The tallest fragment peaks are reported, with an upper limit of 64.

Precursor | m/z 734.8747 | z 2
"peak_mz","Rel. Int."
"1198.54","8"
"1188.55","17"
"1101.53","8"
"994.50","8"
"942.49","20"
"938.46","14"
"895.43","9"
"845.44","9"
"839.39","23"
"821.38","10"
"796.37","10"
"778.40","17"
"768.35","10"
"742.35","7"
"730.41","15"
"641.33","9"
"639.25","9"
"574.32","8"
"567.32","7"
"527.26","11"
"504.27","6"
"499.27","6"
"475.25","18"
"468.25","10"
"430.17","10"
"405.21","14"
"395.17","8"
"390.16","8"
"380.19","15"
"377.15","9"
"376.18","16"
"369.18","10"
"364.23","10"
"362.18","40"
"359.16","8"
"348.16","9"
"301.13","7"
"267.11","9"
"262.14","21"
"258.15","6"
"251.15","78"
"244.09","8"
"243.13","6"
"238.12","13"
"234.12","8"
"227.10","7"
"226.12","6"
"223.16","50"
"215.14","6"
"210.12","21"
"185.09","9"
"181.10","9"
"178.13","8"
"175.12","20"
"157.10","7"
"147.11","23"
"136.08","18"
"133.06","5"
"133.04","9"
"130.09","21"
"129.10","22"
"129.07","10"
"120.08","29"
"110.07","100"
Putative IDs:
#1 HLEFPN[+0.9840]GVVVNDK - high
PTMs: deamidation on N6
Monoisotopic mass: 1467.7358 Da
Matched intensity: 60%
Bond coverage: 10 of 12
Residues whose order the peaks leave open: H1-L2, G7-V8
Ions assigned: imm. H 110.07, imm. F 120.08, y1-H2O 129.10, y1-NH3 130.09, y1 147.11, int. GV 157.10, int. LE-CO 215.14, a2 223.16, int. LE 243.13, b2 251.15, y2 262.14, y3-NH3 359.16, b3-H2O 362.18, int. PN[+0.9840]GV 369.18, y3 376.18, b3 380.19, int. PN[+0.9840]GVV 468.25, y4 475.25, a4 499.27, b4 527.26, int. PN[+0.9840]GVVV 567.32, y5 574.32, y7 730.41, y8 845.44, b8 895.43, y9 942.49, b9 994.50

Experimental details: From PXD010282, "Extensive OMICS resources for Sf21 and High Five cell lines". The study covers Spodoptera frugiperda and Trichoplusia ni. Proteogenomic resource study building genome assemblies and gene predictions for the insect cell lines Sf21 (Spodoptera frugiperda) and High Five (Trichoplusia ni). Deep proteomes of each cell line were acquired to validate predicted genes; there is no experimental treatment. Recorded for this sample: strain: Sf21; material: cells; extract: tryptic peptides, high pH reversed-phase prefractionated; method: MaxQuant Andromeda peak list, HCD FTMS. Enzyme: trypsin. The software merged each recognised isotope cluster into one peak at charge 1.